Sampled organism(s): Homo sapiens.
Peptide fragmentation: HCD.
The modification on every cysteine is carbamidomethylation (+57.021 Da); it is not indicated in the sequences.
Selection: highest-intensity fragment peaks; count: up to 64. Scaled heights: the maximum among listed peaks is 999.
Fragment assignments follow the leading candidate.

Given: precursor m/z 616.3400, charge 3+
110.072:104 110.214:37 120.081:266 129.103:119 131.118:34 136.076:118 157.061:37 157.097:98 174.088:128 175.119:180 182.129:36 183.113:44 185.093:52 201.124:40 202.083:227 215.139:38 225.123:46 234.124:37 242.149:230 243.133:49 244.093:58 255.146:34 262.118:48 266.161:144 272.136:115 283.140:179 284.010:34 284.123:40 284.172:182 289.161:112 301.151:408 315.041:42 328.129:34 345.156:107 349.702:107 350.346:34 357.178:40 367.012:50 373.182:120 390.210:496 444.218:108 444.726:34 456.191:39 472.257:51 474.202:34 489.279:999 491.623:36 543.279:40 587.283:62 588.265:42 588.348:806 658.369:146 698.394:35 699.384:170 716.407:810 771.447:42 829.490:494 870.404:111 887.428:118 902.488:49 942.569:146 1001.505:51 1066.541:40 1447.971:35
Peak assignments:
- 120.081: imm. F
- 174.088: a2
- 175.119: y1
- 183.113: internal VT-18
- 201.124: internal VT
- 202.083: b2
- 215.139: internal TI
- 225.123: internal LE-18
- 234.124: internal NF-28
- 242.149: internal LQ
- 243.133: internal LE
- 244.093: internal EN
- 262.118: internal NF
- 272.136: y2-17
- 283.140: b3-18
- 284.123: b3-17
- 289.161: y2
- 301.151: b3
- 349.702: y6-18^2+
- 357.178: internal LEN
- 373.182: y3-17
- 390.210: y3
- 472.257: y4-17
- 489.279: y4
- 543.279: b5
- 588.348: y5
- 698.394: y6-18
- 699.384: y6-17
- 716.407: y6
- 829.490: y7
- 887.428: b8-18
- 942.569: y8
- 1001.505: b9-17
Assignment: NSVLENFTILQVVTNR
Probability: 99%
Next best: none
PTMs: none; Molecular formula: C81H135N23O26; Monoisotopic mass: 1845.9949 Da; Mass error: +1.8 ppm; Explained intensity: 76%; Backbone bonds with an ion: 11 of 15